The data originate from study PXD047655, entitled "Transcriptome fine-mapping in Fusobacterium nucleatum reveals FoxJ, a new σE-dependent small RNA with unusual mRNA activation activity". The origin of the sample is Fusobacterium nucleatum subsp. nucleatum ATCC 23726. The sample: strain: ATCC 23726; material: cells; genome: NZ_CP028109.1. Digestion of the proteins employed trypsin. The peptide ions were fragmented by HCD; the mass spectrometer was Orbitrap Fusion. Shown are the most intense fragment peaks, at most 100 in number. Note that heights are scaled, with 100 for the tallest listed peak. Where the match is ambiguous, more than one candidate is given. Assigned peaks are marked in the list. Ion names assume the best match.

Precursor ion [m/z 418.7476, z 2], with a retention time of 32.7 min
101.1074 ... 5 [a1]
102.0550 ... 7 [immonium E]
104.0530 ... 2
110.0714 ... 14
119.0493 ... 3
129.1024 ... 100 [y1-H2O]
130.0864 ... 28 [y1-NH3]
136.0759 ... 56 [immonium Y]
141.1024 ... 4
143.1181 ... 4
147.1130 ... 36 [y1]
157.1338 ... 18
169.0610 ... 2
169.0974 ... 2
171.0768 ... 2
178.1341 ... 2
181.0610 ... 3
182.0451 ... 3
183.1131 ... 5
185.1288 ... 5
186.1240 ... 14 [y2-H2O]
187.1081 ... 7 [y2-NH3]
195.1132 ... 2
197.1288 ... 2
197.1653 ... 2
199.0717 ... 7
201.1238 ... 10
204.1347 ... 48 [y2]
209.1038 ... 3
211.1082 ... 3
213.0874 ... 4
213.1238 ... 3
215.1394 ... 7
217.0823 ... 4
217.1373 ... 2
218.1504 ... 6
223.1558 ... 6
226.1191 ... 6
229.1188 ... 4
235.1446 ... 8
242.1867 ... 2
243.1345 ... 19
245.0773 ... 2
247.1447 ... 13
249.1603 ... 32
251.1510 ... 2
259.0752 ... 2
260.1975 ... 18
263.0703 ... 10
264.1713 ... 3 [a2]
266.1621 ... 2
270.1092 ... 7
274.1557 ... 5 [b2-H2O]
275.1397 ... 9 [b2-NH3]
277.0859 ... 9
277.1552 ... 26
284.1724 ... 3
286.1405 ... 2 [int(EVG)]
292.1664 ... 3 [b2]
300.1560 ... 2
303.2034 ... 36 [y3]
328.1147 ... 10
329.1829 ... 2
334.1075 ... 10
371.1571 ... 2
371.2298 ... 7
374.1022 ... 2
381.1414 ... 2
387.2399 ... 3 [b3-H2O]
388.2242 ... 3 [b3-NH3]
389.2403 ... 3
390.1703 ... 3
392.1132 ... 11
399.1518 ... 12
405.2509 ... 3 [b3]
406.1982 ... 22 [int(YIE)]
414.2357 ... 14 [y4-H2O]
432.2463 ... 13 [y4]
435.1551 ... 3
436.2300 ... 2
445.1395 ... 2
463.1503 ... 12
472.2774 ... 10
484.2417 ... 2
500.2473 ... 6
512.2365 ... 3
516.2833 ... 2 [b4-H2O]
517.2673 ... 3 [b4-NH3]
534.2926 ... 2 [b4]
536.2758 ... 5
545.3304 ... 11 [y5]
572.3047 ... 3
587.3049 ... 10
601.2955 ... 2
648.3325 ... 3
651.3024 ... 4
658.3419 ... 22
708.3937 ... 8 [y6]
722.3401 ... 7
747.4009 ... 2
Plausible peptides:
#1 KYIEVGK | 99%
Modifications: none
Elemental formula: C39H65N9O11
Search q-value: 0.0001
From protein: L-lactate dehydrogenase (ldh, Q8RED8)
Stretches of unproven order: none